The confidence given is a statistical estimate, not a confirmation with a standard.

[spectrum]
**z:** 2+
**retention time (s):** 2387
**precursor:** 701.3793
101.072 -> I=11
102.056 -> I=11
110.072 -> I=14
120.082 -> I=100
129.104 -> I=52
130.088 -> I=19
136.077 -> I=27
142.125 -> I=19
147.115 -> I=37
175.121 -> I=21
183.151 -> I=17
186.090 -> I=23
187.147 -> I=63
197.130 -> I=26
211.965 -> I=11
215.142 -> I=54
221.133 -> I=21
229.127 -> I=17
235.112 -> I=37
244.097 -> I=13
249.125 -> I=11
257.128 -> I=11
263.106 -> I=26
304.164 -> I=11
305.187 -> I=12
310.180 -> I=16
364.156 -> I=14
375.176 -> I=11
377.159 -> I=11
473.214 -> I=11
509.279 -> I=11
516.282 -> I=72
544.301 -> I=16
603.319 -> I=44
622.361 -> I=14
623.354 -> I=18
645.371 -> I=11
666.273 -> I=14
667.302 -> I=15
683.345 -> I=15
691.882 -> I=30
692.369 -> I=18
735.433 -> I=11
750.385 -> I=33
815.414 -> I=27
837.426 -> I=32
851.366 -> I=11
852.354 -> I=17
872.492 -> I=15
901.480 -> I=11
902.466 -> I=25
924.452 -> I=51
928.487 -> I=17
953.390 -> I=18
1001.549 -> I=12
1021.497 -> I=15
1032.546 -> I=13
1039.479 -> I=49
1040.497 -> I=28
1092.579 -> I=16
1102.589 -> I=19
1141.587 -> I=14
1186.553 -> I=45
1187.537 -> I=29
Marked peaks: 147.12: y1 +K, 310.18: y2 +Y, 509.28: y5 +GAA, 622.36: y6 +L, 1032.55: y9 +C[Carbamidomethyl]HI, 186.09: b3 +AGG, 257.13: b4 +A, 667.30: b7 +LC[Carbamidomethyl]H, 1092.58: b12, 129.10: y1-H2O, 130.09: y1-NH3, 101.07: a2, 692.37: prec-H2O(2+), 110.07: imm(H), 136.08: imm(Y)
Peptide call: AGGALC[Carbamidomethyl]HILGAAYK
Assignment confidence: 99%
Intensity explained: 20% | Bonds covered: 8 of 13 | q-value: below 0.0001 | From protein: SWI/SNF complex subunit SMARCC1 (SMARCC1, Q92922) | Taxon: Homo sapiens
Another precursor seems to contribute: LTFDSSFSPNTGK [z=2] - 215.14: b2, 305.19: y3, 516.28: y5, 603.32: y6, 750.39: y7, 837.43: y8, 924.45: y9, 1039.48: y10, 1186.55: y11

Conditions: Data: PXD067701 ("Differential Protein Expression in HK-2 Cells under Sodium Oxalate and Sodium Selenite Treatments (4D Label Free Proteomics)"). Sample organism: Homo sapiens. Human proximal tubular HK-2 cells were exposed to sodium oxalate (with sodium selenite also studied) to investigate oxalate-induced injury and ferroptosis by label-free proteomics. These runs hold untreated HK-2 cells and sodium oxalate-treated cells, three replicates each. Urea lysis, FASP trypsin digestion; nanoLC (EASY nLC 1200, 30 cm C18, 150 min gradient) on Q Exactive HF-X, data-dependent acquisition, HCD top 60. Recorded for this sample: strain: HK-2; material: cells; treatment: sodium oxalate. Proteins were subjected to digestion with trypsin. The fragments were produced by HCD.